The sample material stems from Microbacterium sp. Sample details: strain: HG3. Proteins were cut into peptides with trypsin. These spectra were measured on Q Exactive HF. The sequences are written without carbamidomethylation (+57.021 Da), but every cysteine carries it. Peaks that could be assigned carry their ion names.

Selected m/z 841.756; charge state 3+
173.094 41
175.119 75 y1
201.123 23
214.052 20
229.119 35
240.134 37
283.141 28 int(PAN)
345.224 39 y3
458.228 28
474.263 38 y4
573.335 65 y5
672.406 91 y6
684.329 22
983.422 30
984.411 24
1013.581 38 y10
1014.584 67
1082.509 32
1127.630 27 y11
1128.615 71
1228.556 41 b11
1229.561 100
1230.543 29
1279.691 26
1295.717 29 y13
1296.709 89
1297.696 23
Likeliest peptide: ESVMHVDTTVEPANGGNLVVEGLR
Reliability: 90%
Modified residues: none
Chemical formula: C106H175N31O38S
Share of listed intensity explained: 40%
Bond coverage: 8 of 23
Precursor neutral mass: 2522.246 Da